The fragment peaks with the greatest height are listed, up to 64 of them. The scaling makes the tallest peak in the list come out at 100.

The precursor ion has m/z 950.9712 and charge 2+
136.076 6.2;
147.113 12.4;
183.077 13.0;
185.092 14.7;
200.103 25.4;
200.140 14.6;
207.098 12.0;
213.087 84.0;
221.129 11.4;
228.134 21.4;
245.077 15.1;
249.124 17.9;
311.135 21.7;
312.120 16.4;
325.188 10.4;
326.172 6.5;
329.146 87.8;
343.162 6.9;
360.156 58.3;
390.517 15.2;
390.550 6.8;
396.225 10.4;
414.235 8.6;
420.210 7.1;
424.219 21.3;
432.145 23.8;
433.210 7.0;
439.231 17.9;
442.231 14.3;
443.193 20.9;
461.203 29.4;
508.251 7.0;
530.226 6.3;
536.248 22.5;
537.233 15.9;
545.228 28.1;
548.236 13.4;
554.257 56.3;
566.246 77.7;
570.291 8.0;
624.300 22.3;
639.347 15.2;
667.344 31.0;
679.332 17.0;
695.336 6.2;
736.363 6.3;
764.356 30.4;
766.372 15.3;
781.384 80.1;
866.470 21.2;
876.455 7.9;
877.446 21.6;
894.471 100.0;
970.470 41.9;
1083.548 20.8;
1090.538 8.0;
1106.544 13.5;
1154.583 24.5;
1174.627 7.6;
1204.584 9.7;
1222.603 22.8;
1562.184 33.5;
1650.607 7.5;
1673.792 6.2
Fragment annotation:
ion	m/z
y2	207.098
y5	566.246
y6	679.332
b2	200.103
b3	329.146
b4	442.231
b12	1222.603
y5-18	548.236
b2-17	183.077
b3-18	311.135
b3-17	312.120
b4-18	424.219
a4	414.235
NLP internal	325.188
LPD internal	326.172
LND internal	343.162
PDF internal	360.156
PGGLN internal	439.231
PDFT internal	461.203
PGGLND internal	554.257
First choice: QAEIPGGLNDLNLPDFTS (90%)
Calculated mass: 1899.9214 Da | Explained intensity: 37% | Protein: PilZ domain-containing protein (FUT82_13145, A0A0B7GVR4) | Measured neutral mass: 1899.928 Da | Residues whose order the peaks leave open: Q1-A2, P5-N12, P14-F16, T17-S18
Probable second peptide in the scan: NLGFNSIALGFAAGFTGDK, charge 2, m/z 950.49; its peaks: y1 147.113, b2 228.134, y4 420.210, y6 624.300, y7 695.336, y8 766.372, y10 970.470, y11 1083.548, y12 1154.583

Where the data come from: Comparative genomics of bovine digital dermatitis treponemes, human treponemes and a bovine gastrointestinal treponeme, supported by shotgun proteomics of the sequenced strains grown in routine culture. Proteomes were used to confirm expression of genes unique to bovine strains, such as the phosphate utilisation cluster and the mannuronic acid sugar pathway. Sample conditions: organism: Treponema phagedenis; material: cell pellet. Digestion: trypsin. The data come from Q Exactive.